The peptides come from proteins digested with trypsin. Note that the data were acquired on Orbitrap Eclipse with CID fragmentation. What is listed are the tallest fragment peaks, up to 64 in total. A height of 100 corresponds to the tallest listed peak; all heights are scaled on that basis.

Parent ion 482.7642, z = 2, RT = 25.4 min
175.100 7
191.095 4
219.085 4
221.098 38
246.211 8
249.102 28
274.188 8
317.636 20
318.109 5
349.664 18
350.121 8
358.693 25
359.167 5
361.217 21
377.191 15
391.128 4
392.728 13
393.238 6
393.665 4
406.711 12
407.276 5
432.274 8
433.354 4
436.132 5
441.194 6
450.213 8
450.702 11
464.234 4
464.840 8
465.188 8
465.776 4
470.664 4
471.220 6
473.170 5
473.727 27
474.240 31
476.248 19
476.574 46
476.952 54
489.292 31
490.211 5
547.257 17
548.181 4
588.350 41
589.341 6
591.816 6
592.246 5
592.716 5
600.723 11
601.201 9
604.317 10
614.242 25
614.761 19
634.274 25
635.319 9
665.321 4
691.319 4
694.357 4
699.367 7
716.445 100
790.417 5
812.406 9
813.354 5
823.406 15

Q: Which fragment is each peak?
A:
| m/z | ion |
|---|---|
| 274.188 | y2 |
| 361.217 | y3 |
| 489.292 | y4 |
| 588.350 | y5 |
| 358.693 | y6²⁺ |
| 377.191 | b3 |
| 476.248 | b4 |
| 604.317 | b5 |
| 691.319 | b6 |
| 790.417 | b7 |
| 699.367 | y6-NH3 |
| 359.167 | b3-H2O |
| 474.240 | precursor-NH3²⁺ |

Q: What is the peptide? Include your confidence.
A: TFQVQSVR (99%)

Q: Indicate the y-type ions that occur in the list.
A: y2, y3, y4, y5 and y6.

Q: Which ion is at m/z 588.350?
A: At m/z 588.350: y5, corresponding to the last 5 residues (VQSVR), charge 1+.

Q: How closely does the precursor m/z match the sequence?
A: The expected m/z is 482.7642, making the error +0.1 ppm.